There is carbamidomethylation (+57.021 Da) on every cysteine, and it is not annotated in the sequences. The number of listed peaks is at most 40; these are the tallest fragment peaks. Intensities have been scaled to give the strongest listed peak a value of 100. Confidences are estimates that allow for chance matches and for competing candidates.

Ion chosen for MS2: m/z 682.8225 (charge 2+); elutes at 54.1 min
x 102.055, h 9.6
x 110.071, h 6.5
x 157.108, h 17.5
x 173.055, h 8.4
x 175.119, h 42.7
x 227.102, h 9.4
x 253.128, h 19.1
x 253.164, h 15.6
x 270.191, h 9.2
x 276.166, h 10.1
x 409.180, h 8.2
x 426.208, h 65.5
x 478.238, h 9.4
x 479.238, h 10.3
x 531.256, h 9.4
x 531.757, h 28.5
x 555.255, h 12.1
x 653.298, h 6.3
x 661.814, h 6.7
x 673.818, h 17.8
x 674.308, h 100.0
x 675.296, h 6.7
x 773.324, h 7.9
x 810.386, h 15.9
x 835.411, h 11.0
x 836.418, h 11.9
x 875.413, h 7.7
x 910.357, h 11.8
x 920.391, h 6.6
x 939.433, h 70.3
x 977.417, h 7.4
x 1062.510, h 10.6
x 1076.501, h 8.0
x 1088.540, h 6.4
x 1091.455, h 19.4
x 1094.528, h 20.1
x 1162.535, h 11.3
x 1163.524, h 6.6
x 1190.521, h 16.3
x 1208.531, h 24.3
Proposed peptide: RGPDEMSFGNVR (confidence 99%)
Chemical formula: C56H89N19O19S | Calculated mass: 1363.6303 Da | Error: +0.1 ppm | Bonds covered: 8 of 11 | Measured neutral mass: 1363.630 Da
Annotated peaks:
x 102.055, h 9.6, label E immonium
x 110.071, h 6.5, label ?
x 157.108, h 17.5, label y1-H2O
x 173.055, h 8.4, label ?
x 175.119, h 42.7, label y1
x 227.102, h 9.4, label ?
x 253.128, h 19.1, label ?
x 253.164, h 15.6, label ?
x 270.191, h 9.2, label ?
x 276.166, h 10.1, label ?
x 409.180, h 8.2, label b4-NH3
x 426.208, h 65.5, label b4
x 478.238, h 9.4, label ?
x 479.238, h 10.3, label ?
x 531.256, h 9.4, label ?
x 531.757, h 28.5, label ?
x 555.255, h 12.1, label b5
x 653.298, h 6.3, label ?
x 661.814, h 6.7, label ?
x 673.818, h 17.8, label p-H2O++
x 674.308, h 100.0, label p-NH3++
x 675.296, h 6.7, label ?
x 773.324, h 7.9, label b7
x 810.386, h 15.9, label y7
x 835.411, h 11.0, label ?
x 836.418, h 11.9, label ?
x 875.413, h 7.7, label ?
x 910.357, h 11.8, label ?
x 920.391, h 6.6, label b8
x 939.433, h 70.3, label y8
x 977.417, h 7.4, label b9
x 1062.510, h 10.6, label ?
x 1076.501, h 8.0, label ?
x 1088.540, h 6.4, label ?
x 1091.455, h 19.4, label b10
x 1094.528, h 20.1, label ?
x 1162.535, h 11.3, label a11
x 1163.524, h 6.6, label ?
x 1190.521, h 16.3, label b11
x 1208.531, h 24.3, label y11

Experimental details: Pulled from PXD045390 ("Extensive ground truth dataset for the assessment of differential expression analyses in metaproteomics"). The peptides result from digestion with trypsin. Acquired on Orbitrap Exploris 480 with HCD.